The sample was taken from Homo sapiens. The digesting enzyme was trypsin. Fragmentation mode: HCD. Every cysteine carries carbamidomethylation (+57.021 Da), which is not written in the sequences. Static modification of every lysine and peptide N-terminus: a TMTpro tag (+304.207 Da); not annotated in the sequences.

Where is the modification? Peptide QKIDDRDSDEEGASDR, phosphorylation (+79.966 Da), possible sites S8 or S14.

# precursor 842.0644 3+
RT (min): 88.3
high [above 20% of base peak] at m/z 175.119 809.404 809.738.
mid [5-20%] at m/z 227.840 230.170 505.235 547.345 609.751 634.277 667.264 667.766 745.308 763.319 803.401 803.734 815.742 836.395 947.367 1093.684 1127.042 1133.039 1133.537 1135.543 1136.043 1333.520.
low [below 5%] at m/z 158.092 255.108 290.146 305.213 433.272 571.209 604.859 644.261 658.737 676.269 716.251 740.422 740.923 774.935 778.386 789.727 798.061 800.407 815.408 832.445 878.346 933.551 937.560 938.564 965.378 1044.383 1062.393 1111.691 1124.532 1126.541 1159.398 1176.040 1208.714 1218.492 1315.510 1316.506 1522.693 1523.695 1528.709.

The modified residue is S8: QKIDDRDS[+79.9663]DEEGASDR. The observation of y5 at 505.235, y6 at 634.277 and y7 at 763.319 is consistent with S8 and inconsistent with S14.

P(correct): 0.99
Interpreted peaks: y1-NH3 158.092, y1 175.119, y2 290.146, intact tag 305.213, b1 433.272, y5 505.235, b4^2+ 547.345, b5^2+ 604.859, y11-H3PO4^2+ 609.751, y6 634.277, y11^2+ 658.737, y12-H3PO4^2+ 667.264, y12-H3PO4^2+ 13C 667.766, y12^2+ 716.251, b7^2+ 740.422, b7^2+ 13C 740.923, y7-H2O 745.308, y7 763.319, b8-H3PO4^2+ 774.935, prec-H3PO4^3+ 809.404, b8-NH3^2+ 815.408, b9-H3PO4^2+ 832.445, prec-NH3^3+ 836.395, y8 878.346, y9-H3PO4 947.367, y10-H3PO4 1062.393, b4 1093.684, b15-H3PO4^2+ 1126.541, b15-H3PO4^2+ 13C 1127.042, b5 1208.714, y11-H3PO4 1218.492, y12-H3PO4 1333.520